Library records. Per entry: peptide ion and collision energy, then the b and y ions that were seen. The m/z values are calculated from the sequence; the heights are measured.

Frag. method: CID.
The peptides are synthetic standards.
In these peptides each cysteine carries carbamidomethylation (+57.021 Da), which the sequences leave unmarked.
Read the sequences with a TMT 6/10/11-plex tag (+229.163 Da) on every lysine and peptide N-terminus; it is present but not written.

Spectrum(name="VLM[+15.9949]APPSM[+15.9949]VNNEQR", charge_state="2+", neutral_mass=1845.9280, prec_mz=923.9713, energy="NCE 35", msms=[(1258.584,33,"y11"),(1187.547,100,"y10"),(660.306,67,"y5"),(589.358,33,"b3"),(442.323,33,"b2"),(329.239,17,"b1")])

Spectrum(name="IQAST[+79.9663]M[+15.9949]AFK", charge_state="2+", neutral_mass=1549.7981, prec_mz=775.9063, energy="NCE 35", msms=[(1175.537,28,"b8"),(1080.500,21,"y7"),(1028.469,25,"b7"),(1009.463,11,"y6"),(957.431,3,"b6"),(922.431,4,"y5"),(810.396,3,"b5"),(741.417,100,"y4"),(629.382,21,"b4"),(604.783,3,"y8++"),(594.381,40,"y3"),(542.350,29,"b3"),(540.754,2,"y7++"),(523.344,48,"y2"),(505.235,2,"y6++"),(471.313,42,"b2"),(376.276,48,"y1"),(343.254,45,"b1")])

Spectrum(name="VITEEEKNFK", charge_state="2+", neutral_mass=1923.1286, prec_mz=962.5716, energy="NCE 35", msms=[(1595.905,80,"y9"),(1548.867,39,"b9"),(1482.820,86,"y8"),(1401.799,44,"b8"),(1381.773,36,"y7"),(1287.756,44,"b7"),(1252.730,78,"y6"),(1123.688,73,"y5"),(994.645,97,"y4"),(930.498,94,"b6"),(801.456,59,"b5"),(798.456,100,"y9++"),(774.937,41,"b9++"),(741.914,44,"y8++"),(701.403,30,"b8++"),(691.390,9,"y7++"),(672.413,59,"b4"),(644.382,20,"b7++"),(637.387,48,"y3"),(626.869,44,"y6++"),(562.347,28,"y5++"),(543.370,30,"b3"),(523.344,34,"y2"),(442.323,48,"b2"),(376.276,47,"y1"),(329.239,56,"b1")])

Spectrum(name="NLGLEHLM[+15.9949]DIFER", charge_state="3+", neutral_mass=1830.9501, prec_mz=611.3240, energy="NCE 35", msms=[(1076.519,3,"y8"),(1006.588,1,"b7"),(939.460,23,"y7"),(893.504,11,"b6"),(829.427,13,"b12++"),(826.376,34,"y6"),(764.905,9,"b11++"),(756.445,72,"b5"),(744.879,3,"y12++"),(691.371,21,"b10++"),(688.337,2,"y11++"),(679.341,23,"y5"),(659.827,4,"y10++"),(634.829,35,"b9++"),(627.403,18,"b4"),(603.285,14,"y9++"),(577.315,14,"b8++"),(564.314,33,"y4"),(538.763,29,"y8++"),(514.319,12,"b3"),(503.798,31,"b7++"),(470.234,6,"y7++"),(457.297,3,"b2"),(451.230,10,"y3"),(447.256,100,"b6++"),(413.692,1,"y6++"),(344.213,3,"b1"),(304.162,3,"y2"),(175.119,3,"y1")])

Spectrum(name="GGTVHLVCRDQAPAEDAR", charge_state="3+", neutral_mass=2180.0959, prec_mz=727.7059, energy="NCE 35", msms=[(1324.699,1,"b10"),(1003.999,6,"b17++"),(972.438,2,"y9"),(968.481,100,"b16++"),(919.452,4,"y16++"),(910.967,13,"b15++"),(893.541,2,"b7"),(868.928,1,"y15++"),(857.411,5,"y8"),(846.446,4,"b14++"),(810.928,1,"b13++"),(794.472,2,"b6"),(762.401,12,"b12++"),(694.323,2,"y12++"),(681.388,5,"b5"),(662.853,20,"b10++"),(658.315,4,"y6"),(644.789,1,"y11++"),(605.340,2,"b9++"),(544.329,5,"b4"),(445.261,2,"b3"),(397.740,2,"b6++"),(361.183,1,"y3"),(341.198,4,"b5++"),(246.156,24,"y2")])

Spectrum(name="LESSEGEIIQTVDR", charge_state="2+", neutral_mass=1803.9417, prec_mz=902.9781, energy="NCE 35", msms=[(1630.837,100,"b13"),(1515.810,3,"b12"),(1462.702,60,"y13"),(1416.742,7,"b11"),(1333.659,76,"y12"),(1315.694,33,"b10"),(1246.627,29,"y11"),(1187.636,62,"b9"),(1159.595,20,"y10"),(1074.552,79,"b8"),(1030.553,83,"y9"),(973.531,8,"y8"),(961.468,85,"b7"),(844.489,50,"y7"),(832.425,13,"b6"),(775.404,66,"b5"),(731.405,30,"y6"),(646.361,20,"b4"),(618.321,22,"y5"),(559.329,22,"b3"),(490.262,18,"y4"),(472.297,61,"b2"),(389.214,4,"y3"),(343.254,29,"b1"),(290.146,2,"y2")])

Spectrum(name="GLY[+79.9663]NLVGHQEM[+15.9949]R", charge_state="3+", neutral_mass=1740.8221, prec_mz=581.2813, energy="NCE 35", msms=[(1163.581,2,"b8"),(1026.522,32,"b7"),(969.501,69,"b6"),(872.404,14,"y7"),(870.432,78,"b5"),(784.362,39,"b11++"),(773.336,91,"y6"),(757.348,100,"b4"),(728.326,5,"y11++"),(716.314,18,"y5"),(710.845,74,"b10++"),(671.784,3,"y10++"),(646.323,31,"b9++"),(643.305,7,"b3"),(579.255,1,"y4"),(550.269,96,"y9++"),(493.248,6,"y8++"),(451.197,17,"y3"),(436.706,40,"y7++"),(400.276,20,"b2"),(387.172,74,"y6++"),(358.661,45,"y5++"),(322.154,32,"y2"),(287.192,5,"b1"),(175.119,8,"y1")])

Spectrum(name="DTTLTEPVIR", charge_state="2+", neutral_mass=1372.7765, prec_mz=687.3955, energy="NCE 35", msms=[(1199.672,14,"b9"),(1086.588,19,"b8"),(1029.594,30,"y9"),(987.520,3,"b7"),(928.546,14,"y8"),(890.467,93,"b6"),(827.499,10,"y7"),(761.424,16,"b5"),(714.414,12,"y6"),(660.377,17,"b4"),(613.367,5,"y5"),(547.292,11,"b3"),(484.324,100,"y4"),(446.245,6,"b2"),(345.197,16,"b1"),(288.203,2,"y2")])